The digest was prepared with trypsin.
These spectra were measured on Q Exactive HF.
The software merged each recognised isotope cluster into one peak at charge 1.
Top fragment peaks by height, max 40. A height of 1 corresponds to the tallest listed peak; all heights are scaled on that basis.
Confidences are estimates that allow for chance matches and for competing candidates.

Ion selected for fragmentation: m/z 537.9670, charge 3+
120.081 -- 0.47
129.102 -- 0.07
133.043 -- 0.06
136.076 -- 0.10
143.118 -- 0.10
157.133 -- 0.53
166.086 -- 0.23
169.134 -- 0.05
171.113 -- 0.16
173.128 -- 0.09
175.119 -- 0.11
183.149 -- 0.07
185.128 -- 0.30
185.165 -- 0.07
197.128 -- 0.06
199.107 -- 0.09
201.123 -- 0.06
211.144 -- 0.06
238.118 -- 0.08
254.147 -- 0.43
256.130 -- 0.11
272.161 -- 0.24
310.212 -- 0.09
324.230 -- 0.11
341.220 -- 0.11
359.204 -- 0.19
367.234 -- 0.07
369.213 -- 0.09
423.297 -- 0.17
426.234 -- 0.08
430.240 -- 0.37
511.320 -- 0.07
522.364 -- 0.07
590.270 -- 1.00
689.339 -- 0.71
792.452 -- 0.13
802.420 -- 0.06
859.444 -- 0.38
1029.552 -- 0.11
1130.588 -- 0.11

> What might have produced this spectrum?
ALSLPTGLGIVC[+57.0215]ASPR (very strong)

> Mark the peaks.
133.04 imm C(cam)
143.12 int GL-CO
157.13 a2+
171.11 int GL
173.13 int LS-CO
175.12 y1+
183.15 int LP-CO
185.13 b2+
199.11 int PT
201.12 int LS
211.14 int LP
238.12 int PTG-H2O
254.15 b3-H2O+
256.13 int PTG
272.16 b3+
341.22 int GLGI
359.20 y3+
367.23 b4-H2O+
369.21 int LPTG
426.23 int PTGLG
430.24 y4+
590.27 y5+
689.34 y6+
802.42 y7+
859.44 y8+
1029.55 y10+
1130.59 y11+

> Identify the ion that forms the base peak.
mz=590.270; ion=y5+; description=the last 5 residues (CASPR), charge 1+

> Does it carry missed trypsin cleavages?
It has none.

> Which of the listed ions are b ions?
b2 and b3.